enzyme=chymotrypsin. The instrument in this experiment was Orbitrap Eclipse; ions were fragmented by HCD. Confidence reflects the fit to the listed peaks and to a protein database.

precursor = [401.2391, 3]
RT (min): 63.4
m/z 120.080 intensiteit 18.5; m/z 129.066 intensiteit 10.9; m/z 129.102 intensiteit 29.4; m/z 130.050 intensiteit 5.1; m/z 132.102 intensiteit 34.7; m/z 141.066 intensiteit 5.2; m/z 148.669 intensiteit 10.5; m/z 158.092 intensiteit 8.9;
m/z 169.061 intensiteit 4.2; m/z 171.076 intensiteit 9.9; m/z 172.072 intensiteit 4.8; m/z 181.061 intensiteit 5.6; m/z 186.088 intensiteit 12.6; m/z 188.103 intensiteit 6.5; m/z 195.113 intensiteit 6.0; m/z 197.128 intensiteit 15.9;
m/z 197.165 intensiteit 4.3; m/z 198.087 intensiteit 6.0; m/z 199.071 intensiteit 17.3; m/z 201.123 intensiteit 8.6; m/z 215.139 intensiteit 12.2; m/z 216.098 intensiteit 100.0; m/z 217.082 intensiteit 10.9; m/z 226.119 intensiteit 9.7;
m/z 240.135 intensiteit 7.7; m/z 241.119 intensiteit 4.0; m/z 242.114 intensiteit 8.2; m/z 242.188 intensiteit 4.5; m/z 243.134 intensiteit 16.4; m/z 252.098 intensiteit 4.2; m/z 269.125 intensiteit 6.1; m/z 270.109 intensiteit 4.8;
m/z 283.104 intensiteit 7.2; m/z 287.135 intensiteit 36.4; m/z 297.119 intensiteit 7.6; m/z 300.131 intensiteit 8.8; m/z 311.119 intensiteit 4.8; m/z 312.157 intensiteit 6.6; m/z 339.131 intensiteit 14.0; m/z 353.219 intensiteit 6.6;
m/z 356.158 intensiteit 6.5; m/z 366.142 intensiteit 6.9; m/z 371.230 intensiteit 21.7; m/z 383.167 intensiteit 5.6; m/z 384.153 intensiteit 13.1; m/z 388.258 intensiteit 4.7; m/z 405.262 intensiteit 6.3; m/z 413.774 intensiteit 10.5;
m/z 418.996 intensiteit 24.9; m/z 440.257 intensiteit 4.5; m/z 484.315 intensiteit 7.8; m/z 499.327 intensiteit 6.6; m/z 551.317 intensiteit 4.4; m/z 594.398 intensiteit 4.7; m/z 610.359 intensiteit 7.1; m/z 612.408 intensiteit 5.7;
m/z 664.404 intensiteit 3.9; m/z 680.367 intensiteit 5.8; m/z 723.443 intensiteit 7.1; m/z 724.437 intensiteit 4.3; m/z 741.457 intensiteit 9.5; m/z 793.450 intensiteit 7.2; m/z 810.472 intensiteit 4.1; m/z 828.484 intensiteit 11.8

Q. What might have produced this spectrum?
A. KEIKIEISEL
Estimated confidence: 98%

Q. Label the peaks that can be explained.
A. 132.102 (y1), 371.230 (b3), 243.134 (y2-H2O), 741.457 (b6), 240.135 (b2-H2O), 723.443 (b6-H2O), 353.219 (b3-H2O), 499.327 (b4), 612.408 (b5), 594.398 (b5-H2O), 724.437 (b6-NH3), 241.119 (b2-NH3)

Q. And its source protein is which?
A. Keratin, type II cytoskeletal 2 epidermal (KRT2, P35908), residues 390 to 399.

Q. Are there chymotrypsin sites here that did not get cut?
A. None were missed.

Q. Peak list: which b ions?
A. b3, b4, b5 and b6.